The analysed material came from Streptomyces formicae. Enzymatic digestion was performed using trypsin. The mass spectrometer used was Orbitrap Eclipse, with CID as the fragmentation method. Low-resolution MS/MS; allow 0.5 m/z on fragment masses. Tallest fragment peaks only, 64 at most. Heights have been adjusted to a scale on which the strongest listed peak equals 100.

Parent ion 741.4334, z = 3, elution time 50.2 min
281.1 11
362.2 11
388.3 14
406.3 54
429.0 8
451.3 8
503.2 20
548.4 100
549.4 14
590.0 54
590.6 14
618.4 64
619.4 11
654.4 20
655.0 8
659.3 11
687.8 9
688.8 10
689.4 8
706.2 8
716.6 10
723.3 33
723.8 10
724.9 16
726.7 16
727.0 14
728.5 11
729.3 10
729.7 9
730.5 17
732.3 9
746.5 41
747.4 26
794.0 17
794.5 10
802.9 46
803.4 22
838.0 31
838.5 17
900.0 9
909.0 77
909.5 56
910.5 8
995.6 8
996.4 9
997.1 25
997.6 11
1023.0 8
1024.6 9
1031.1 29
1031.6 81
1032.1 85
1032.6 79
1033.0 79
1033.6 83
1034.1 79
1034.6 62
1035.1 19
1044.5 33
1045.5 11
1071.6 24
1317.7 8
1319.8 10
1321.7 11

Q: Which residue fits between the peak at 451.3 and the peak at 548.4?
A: The spacing comes out at 97.1. That corresponds to proline (P), residue mass 97.1.

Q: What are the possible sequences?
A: (+304.21)-TPDEPAEK(+304.21)PTPK(+304.21)
Confidence: 99%
Next best: -

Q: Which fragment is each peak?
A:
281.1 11 n/a
362.2 11 n/a
388.3 14 n/a
406.3 54 b1
429.0 8 n/a
451.3 8 y1
503.2 20 b2
548.4 100 y2
549.4 14 y2 13C
590.0 54 y5++
590.6 14 n/a
618.4 64 b3
619.4 11 b3 13C
654.4 20 y6++
655.0 8 n/a
659.3 11 n/a
687.8 9 n/a
688.8 10 n/a
689.4 8 n/a
706.2 8 n/a
716.6 10 n/a
723.3 33 n/a
723.8 10 n/a
724.9 16 n/a
726.7 16 n/a
727.0 14 n/a
728.5 11 y4-H2O
729.3 10 n/a
729.7 9 n/a
730.5 17 n/a
732.3 9 n/a
746.5 41 y4
747.4 26 n/a
794.0 17 y9-H2O++
794.5 10 n/a
802.9 46 y9++
803.4 22 n/a
838.0 31 b10++
838.5 17 n/a
900.0 9 y11-H2O++
909.0 77 y11++
909.5 56 n/a
910.5 8 n/a
995.6 8 n/a
996.4 9 n/a
997.1 25 n/a
997.6 11 n/a
1023.0 8 n/a
1024.6 9 n/a
1031.1 29 n/a
1031.6 81 n/a
1032.1 85 n/a
1032.6 79 n/a
1033.0 79 n/a
1033.6 83 n/a
1034.1 79 n/a
1034.6 62 n/a
1035.1 19 n/a
1044.5 33 b7
1045.5 11 b7 13C
1071.6 24 n/a
1317.7 8 n/a
1319.8 10 n/a
1321.7 11 n/a